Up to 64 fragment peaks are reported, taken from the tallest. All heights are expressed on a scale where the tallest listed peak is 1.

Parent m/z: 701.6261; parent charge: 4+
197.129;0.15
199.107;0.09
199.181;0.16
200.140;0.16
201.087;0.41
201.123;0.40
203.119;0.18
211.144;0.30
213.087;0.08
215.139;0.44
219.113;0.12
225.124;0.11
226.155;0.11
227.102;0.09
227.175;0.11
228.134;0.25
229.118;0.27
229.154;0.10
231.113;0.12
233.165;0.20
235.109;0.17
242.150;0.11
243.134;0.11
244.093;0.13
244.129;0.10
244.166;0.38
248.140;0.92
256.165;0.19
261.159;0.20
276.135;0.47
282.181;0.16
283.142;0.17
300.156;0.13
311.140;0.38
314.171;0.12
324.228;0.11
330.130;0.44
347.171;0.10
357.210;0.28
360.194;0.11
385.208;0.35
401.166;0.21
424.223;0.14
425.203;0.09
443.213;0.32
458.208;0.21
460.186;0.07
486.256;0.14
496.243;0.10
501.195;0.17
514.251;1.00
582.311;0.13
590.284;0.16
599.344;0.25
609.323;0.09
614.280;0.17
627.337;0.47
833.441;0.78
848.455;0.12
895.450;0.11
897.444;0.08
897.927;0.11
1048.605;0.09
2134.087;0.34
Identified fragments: 244.166 [y(2)+ +PK], 833.441 [y(7)+], 2134.087 [y(18)+], 276.135 [b(2)+ +(cam)-AF], 347.171 [b(3)+ +A], 226.155 [y(2)-H2O+], 229.118 [y(4)-NH3++], 248.140 [a(2)+], 282.181 [int API], 314.171 [int LAE], 324.228 [int PIL], 330.130 [int AEE], 360.194 [int PYV], 443.213 [int LAEE], 590.284 [int PYVTE]
Best match: (cam)-AFAPILPHLAEEVFQHIPYVTEPK
Confidence: doubtful, 25%
Runners-up: another sequence or form (leaning, 75%)
Measured neutral mass: 2802.475 Da

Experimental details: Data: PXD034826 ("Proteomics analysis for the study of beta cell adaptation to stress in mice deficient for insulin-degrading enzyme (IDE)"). In terms of species, the sample is from Mus musculus. Experimental condition: strain: NOD; material: pancreatic islets. Protein digestion was performed with trypsin. Recorded on timsTOF. Multiply charged fragments may be listed at their singly charged m/z, since the data were charge-deconvoluted.